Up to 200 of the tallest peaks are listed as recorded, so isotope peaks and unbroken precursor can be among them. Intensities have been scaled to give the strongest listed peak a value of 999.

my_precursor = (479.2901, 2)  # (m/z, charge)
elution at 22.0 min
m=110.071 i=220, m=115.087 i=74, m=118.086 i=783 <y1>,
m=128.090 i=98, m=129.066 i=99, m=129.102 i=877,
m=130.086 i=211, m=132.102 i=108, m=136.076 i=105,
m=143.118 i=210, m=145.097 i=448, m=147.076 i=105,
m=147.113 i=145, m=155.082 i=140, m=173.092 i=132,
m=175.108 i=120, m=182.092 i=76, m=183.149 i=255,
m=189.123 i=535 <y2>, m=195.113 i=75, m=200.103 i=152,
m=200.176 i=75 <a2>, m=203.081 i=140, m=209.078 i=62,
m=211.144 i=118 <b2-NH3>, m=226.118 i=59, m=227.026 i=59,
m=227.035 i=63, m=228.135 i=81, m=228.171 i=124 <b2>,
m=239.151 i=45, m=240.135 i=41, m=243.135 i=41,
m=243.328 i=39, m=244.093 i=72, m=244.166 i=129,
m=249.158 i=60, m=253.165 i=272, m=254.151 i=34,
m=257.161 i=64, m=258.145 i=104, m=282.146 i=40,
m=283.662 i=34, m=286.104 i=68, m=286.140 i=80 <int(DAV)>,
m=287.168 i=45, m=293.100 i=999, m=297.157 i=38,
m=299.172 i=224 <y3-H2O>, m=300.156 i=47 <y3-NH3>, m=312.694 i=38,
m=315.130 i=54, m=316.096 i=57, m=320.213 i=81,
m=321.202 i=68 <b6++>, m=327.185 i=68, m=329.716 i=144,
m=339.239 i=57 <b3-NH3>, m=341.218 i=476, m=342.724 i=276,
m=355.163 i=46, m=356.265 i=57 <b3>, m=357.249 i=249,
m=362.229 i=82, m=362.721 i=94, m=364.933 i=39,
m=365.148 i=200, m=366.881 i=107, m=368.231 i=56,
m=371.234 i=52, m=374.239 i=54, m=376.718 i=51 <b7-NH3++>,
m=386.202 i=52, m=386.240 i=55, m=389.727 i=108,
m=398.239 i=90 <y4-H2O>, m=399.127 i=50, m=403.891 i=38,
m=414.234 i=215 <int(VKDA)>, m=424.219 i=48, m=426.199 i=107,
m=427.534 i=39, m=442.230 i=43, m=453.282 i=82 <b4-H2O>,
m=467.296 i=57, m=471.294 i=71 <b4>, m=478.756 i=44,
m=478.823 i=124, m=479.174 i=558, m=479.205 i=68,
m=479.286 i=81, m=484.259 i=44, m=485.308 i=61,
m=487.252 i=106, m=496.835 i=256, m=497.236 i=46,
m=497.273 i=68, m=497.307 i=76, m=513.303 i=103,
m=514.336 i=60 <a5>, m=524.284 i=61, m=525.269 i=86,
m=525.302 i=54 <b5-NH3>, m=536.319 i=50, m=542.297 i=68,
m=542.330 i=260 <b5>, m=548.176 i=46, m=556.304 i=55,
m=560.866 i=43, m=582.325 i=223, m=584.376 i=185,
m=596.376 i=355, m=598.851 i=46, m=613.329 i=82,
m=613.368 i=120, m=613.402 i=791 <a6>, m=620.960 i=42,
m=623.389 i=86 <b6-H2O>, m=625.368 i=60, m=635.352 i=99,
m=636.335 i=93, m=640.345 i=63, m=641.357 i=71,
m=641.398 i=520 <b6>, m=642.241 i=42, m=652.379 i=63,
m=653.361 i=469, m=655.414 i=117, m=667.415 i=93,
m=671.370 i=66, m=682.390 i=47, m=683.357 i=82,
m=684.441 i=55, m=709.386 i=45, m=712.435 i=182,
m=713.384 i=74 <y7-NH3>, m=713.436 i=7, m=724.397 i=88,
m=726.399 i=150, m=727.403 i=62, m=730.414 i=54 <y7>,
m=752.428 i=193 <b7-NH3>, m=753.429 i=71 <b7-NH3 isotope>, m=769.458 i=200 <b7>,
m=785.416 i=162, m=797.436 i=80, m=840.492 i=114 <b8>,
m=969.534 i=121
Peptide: KVKDAVQAV
Estimated confidence: 99%
Modifications: none
Chemical formula: C42H76N12O13
Theoretical neutral mass: 956.5655 Da
Precursor mass error: +0.2 ppm
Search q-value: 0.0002
Protein match: Protein odr-4 homolog (ODR4, Q5SWX8)
Residues: 297-305
Taxon: Homo sapiens
Residues whose order the peaks leave open: K1-V2

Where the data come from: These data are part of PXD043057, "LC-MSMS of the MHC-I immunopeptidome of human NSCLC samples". The sample was obtained from Homo sapiens. Sample conditions: material: lung tumor tissue; clinical group: non-small cell lung carcinoma; extract: MHC class I immunoprecipitation (W6/32), eluted peptides. Enzyme field: none; sample not digested. Acquisition was done on orbitrap.